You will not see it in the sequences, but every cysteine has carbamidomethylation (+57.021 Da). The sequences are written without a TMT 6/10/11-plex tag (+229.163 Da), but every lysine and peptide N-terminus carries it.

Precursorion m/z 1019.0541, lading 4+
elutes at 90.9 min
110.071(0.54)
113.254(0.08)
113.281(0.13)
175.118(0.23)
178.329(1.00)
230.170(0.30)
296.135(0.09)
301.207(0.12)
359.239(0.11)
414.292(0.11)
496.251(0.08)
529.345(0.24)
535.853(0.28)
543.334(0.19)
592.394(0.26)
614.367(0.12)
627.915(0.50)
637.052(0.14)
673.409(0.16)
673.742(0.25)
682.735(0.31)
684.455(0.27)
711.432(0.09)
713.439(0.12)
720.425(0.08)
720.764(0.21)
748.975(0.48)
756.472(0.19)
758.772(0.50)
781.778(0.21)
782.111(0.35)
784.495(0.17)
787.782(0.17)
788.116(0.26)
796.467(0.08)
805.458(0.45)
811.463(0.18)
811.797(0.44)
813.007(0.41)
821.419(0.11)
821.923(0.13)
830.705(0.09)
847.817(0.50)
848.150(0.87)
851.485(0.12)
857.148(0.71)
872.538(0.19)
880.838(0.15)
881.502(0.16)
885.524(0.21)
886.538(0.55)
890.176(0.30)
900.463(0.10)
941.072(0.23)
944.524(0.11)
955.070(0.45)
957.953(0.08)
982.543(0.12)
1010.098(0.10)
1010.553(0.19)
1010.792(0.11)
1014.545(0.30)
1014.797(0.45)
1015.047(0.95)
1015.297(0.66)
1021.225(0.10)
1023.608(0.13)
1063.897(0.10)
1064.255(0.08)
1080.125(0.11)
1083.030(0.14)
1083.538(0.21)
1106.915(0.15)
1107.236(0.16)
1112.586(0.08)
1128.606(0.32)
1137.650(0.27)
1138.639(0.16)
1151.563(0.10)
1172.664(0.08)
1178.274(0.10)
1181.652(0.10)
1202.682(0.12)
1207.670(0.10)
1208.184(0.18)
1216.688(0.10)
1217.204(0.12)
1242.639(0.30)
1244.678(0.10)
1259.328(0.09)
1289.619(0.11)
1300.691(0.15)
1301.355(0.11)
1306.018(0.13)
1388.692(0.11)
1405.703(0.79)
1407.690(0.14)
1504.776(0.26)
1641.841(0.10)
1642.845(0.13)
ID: ALEAVKLAIEAGFHHIDSAHVYNNEEQVGLAIR, very high
Mods: only the fixed ones
Elemental formula: C177[13C]8H292N48[15N]2O53
Calculated monoisotopic mass: 4072.1900 Da
Mass error: -0.7 ppm
Bond coverage: 29 of 32
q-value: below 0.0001
Source protein: Aldo-keto reductase family 1 member C2 (AKR1C2, P52895)
Location: 34-66
Precursor neutral mass: 4072.187 Da
Order not fixed by the main ion series: Q27-V28, G29-L30, A31-I32
Ion assignments:
mz,ion
1015.05,parent-17^4 13C
1405.70,y12
857.15,b20^3
1015.30,parent-17^4 13C2
886.54,b13^2
110.07,imm H
758.77,b17^3
627.92,b8^2
748.98,b10^2
955.07,b14^2
1014.80,parent-17^4
811.80,b19^3 13C
813.01,b12^2
1128.61,y10
682.74,b15^3
1014.55,y9
1242.64,y11
230.17,intact tag
890.18,b21^3
535.85,b6^2
1137.65,b17^2
684.46,b9^2
788.12,b18^3 13C
592.39,b7^2
1504.78,y13
529.35,y5
175.12,y1
885.52,y8
1083.54,y19^2 13C
543.33,b3
756.47,y7
811.46,b19^3
1208.18,b19-17^2
784.50,b11^2
787.78,b18^3
637.05,b14^3
1083.03,y19^2
1023.61,b15^2
821.92,y14^2 13C
1642.85,y14 13C
614.37,b4
982.54,b23^3
713.44,b5
301.21,b1
944.52,b22^3
1080.13,b16^2
821.42,y14^2
359.24,y3
1388.69,y12-17
414.29,b2
1151.56,y20^2
1207.67,b19-18^2
1216.69,b19^2
1641.84,y14
900.46,y16^2
296.14,internal SAH
1172.66,b18-17^2
720.43,b16^3

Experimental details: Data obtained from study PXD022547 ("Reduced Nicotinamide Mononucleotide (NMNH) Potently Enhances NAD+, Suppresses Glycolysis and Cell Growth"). The sample is from Homo sapiens. The sample: material: cultured cells. Protein cleavage by trypsin. MS instrument: Orbitrap Fusion Lumos | fragmentation: HCD.